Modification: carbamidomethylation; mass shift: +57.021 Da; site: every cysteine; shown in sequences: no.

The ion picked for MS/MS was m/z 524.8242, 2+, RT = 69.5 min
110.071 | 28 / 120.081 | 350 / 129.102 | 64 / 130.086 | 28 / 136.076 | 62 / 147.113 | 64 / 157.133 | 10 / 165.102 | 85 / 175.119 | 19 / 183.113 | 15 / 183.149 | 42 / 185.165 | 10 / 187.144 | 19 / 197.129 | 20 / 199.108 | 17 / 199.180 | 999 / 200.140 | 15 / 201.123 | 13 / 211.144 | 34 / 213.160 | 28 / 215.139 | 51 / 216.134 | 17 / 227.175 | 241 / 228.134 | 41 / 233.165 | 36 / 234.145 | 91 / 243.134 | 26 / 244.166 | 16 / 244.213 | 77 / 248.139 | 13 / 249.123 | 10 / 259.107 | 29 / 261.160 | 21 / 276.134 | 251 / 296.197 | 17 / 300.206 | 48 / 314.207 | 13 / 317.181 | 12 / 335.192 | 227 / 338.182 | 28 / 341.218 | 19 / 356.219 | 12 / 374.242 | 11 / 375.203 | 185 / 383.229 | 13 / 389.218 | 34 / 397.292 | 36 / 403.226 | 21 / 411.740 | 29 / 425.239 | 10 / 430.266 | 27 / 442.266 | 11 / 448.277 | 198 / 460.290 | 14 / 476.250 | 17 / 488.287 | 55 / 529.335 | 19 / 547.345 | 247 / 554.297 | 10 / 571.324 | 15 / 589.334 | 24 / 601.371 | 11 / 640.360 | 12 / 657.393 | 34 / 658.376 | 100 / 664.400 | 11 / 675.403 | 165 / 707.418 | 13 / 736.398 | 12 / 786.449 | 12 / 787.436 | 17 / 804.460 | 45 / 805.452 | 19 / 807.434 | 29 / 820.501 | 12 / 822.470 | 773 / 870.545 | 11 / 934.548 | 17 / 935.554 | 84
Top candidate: LIFQVLTSK, probability 99%
Error: +1.0 ppm | Share of listed intensity explained: 85% | Bonds covered: 8 of 8 | Protein's organism: Entamoeba histolytica | Observed mass: 1047.634 Da
Ions assigned: 199.180 [a2]; 822.470 [y7]; 120.081 [Imm-F]; 276.134 [FQ internal]; 547.345 [y5]; 227.175 [b2]; 335.192 [y3]; 448.277 [y4]; 375.203 [FQV internal]; 675.403 [y6]; 658.376 [y6-NH3]; 234.145 [y2]; 935.554 [y8]; 147.113 [y1]; 129.102 [y1-H2O]; 488.287 [IFQV internal]; 215.139 [LT internal]; 804.460 [y7-H2O]; 228.134 [QV internal]; 233.165 [IF-CO internal]; 389.218 [IFQ internal]; 657.393 [y6-H2O]; 411.740 [y7++]; 130.086 [y1-NH3]; 213.160 [VL internal]; 430.266 [y4-H2O]; 403.226 [y7-NH3++]; 261.160 [IF internal]; 197.129 [LT-H2O internal]; 529.335 [y5-H2O]; 341.218 [QVL internal]; 187.144 [LT-CO internal]; 805.452 [y7-NH3]; 296.197 [VLT-H2O internal]; 216.134 [y2-H2O]; 200.140 [QV-CO internal]; 314.207 [VLT internal]; 248.139 [FQ-CO internal]; 317.181 [y3-H2O]; 442.266 [QVLT internal]; 601.371 [b5]; 374.242 [b3]; 185.165 [VL-CO internal]

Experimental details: The sample comes from Entamoeba histolytica HM-1:IMSS. Sample conditions: strain: HM-1:IMSS; material: trophozoites; genotype: empty vector (pEhEx-HA mock); treatment: DSP crosslinking; medium: BIS medium; extract: anti-HA co-immunoprecipitation eluate. The protease here was trypsin. For these measurements the instrument was Orbitrap Fusion Lumos.